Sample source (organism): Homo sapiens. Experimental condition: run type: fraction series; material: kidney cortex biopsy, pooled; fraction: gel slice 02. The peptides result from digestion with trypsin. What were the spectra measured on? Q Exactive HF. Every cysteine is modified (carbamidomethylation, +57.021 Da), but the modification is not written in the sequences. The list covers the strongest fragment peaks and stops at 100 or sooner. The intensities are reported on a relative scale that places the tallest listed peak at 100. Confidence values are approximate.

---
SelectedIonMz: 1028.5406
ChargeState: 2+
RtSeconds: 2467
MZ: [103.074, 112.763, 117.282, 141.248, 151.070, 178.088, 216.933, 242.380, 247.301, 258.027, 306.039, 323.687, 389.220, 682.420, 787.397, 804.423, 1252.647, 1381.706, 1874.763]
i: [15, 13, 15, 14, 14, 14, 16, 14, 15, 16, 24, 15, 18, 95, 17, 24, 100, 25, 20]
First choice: IFQASKEPENTEPPTVIR
ID confidence: 0.60
Could also be: something else, probability 0.40
Fragment matches: b3 389.220; y6 682.420; b7-NH3 787.397; b7 804.423; y11 1252.647; y12 1381.706